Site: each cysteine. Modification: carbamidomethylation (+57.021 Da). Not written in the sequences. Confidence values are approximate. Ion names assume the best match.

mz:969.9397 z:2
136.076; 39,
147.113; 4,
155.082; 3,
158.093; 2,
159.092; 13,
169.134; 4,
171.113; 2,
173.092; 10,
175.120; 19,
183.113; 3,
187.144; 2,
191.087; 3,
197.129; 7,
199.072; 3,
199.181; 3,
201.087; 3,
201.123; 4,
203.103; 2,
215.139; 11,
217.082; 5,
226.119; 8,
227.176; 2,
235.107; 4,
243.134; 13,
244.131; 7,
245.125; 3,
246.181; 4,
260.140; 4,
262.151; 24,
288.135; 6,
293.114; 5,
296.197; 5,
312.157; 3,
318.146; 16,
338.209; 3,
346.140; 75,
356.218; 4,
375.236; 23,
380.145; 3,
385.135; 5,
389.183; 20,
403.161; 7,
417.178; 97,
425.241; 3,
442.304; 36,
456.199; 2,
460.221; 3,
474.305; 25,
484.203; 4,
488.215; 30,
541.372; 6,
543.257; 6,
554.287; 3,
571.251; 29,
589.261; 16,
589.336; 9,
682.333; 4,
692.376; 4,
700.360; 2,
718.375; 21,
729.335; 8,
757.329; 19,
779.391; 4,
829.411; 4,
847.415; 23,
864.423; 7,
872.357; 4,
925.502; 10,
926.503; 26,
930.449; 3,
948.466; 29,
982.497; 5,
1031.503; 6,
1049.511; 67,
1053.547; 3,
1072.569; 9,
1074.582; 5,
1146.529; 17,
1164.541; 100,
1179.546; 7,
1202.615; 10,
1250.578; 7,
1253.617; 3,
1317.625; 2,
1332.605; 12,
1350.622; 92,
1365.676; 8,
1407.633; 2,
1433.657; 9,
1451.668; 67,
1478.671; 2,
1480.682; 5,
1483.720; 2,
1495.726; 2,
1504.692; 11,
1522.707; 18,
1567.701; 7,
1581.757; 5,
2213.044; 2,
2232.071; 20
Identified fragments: y1 175.120; y2 262.151; y3 375.236; y4 474.305; y5 589.336; y6 718.375; y7 847.415; y8 948.466; y9 1049.511; y10 1164.541; y11 1350.622; y12 1451.668; y13 1522.707; b3 346.140; b4 417.178; b5 488.215; b6 589.261; y1-17 158.093; y2-17 245.125; y6-18 700.360; y7-18 829.411; y8-18 930.449; y9-18 1031.503; y10-18 1146.529; y11-18 1332.605; y12-18 1433.657; y13-18 1504.692; b6-18 571.251; b7-18 757.329; b8-18 872.357; a2 155.082; a3 318.146; a4 389.183; a5 460.221; int AT 173.092; int LS-18 183.113; int DT-18 199.072; int LS 201.123; int TT 203.103; int DT 217.082; int AAT-18 226.119; int AY 235.107; int AAT 244.131; int TW-28 260.140; int TW 288.135; int TWD 403.161; Imm-Y 136.076; Imm-W 159.092
Candidate sequences: {"[Gln->pyro-Glu]-QAYAATWDTTEEDVLSR": 0.99}
Mods: cyclisation to pyroglutamate on the N-terminus; Mass error: +0.3 ppm; Intensity explained: 76%; Cleavages seen: 14 of 16; Organism: Streptomyces rimosus

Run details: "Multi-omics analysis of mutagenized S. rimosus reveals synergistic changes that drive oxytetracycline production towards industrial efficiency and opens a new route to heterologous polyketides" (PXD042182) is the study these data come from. The sample is from Streptomyces rimosus subsp. rimosus. Sample details: material: cells. Protein digestion was performed with trypsin. Data acquired on Q Exactive HF. The software merged each recognised isotope cluster into one peak at charge 1.